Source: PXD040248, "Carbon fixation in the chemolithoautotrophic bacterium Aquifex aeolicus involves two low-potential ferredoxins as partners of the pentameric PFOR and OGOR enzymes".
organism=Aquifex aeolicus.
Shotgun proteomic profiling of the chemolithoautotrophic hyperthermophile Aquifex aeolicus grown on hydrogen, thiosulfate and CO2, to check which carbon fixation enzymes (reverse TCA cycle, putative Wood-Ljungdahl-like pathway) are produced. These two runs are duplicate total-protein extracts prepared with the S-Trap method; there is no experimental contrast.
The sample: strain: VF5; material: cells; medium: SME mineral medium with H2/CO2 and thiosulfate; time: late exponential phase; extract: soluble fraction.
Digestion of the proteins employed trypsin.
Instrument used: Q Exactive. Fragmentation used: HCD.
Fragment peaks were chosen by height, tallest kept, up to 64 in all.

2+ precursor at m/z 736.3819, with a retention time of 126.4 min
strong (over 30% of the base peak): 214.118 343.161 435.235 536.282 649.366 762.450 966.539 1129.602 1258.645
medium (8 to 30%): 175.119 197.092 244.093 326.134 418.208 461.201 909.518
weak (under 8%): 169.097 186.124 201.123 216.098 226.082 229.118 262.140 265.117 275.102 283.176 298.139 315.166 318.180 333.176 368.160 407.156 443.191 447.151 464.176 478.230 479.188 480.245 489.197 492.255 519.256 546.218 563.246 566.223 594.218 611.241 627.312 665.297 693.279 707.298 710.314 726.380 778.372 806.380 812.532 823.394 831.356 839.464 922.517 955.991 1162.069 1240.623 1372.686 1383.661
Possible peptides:
1. VNEYGFLITPYR, confident, 99%
Matched intensity: 82%
Backbone bonds with an ion: 10 of 11
Protein match: DNA-directed RNA polymerase subunit beta (rpoB, O67762)
Organism: Aquifex aeolicus
Precursor neutral mass: 1470.749 Da
Order taken from the database: P10-Y11
Assigned peaks:
y1+: 175.119
a2+: 186.124
b2-NH3+: 197.092
b2+: 214.118
internal NE-CO: 216.098
internal NE-H2O: 226.082
internal NE: 244.093
a3+: 315.166
internal GFL: 318.180
b3-NH3+: 326.134
b3+: 343.161
internal YGF: 368.160
internal NEY: 407.156
y3-NH3+: 418.208
y3+: 435.235
internal NEYG: 464.176
b4-NH3+: 489.197
y4-NH3+: 519.256
y4+: 536.282
b5-NH3+: 546.218
b5+: 563.246
y5+: 649.366
b6+: 710.314
y6+: 762.450
b7+: 823.394
y7+: 909.518
y8+: 966.539
y9+: 1129.602
y10+: 1258.645
y11+: 1372.686